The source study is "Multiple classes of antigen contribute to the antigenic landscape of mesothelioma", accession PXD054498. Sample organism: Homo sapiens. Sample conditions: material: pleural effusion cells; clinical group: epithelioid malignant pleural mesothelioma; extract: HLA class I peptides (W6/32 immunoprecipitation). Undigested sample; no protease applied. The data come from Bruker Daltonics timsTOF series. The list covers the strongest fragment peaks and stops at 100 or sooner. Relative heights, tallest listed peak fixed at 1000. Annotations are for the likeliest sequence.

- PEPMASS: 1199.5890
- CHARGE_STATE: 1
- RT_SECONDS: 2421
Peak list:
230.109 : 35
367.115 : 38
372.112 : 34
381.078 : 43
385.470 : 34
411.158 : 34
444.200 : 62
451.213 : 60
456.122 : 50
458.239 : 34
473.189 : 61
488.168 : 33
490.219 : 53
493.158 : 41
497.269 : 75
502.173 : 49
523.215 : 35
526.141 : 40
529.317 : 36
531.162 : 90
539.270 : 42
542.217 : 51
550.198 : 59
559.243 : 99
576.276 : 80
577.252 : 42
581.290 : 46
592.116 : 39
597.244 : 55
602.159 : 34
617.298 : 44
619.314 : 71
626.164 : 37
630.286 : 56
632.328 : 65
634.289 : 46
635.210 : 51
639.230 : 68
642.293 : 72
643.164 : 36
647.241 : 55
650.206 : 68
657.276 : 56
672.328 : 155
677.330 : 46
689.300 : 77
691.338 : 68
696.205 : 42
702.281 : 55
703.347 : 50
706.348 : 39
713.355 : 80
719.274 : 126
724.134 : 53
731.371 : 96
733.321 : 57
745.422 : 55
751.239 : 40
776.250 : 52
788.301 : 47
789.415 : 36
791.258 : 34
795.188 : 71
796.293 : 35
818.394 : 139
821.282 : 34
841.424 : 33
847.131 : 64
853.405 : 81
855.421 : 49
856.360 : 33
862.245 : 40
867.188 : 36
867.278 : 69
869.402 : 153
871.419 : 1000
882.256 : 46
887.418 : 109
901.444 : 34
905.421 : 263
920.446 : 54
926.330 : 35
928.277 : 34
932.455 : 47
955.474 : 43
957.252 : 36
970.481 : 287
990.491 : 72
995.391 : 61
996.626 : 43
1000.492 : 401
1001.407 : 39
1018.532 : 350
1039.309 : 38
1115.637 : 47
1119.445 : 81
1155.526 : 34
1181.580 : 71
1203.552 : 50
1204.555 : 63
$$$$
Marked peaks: 230.11 [b2+]; 451.21 [y4-H2O+]; 490.22 [PASFS internal]; 497.27 [b5+]; 577.25 [PASFSS internal]; 703.35 [y6+]; 713.36 [b7-H2O+]; 731.37 [b7+]; 818.39 [b8+]; 853.41 [y8-H2O+]; 871.42 [y8+]; 887.42 [b9-H2O+]; 905.42 [b9+]; 970.48 [y9+]; 1000.49 [b10-H2O+]; 1018.53 [b10+]; 1181.58 [precursor-H2O+]
Best hit: TQVPASFSSLY
Estimated probability: 99%
PTMs: none
Chemical formula: C55H82N12O18
Intensity explained: 42%
Cleavages seen: 7 of 10
Source protein: Armadillo repeat-containing X-linked protein 2 (ARMCX2, Q7L311)
Location: 548-558
Species: Homo sapiens
Precursor neutral mass: 1198.582 Da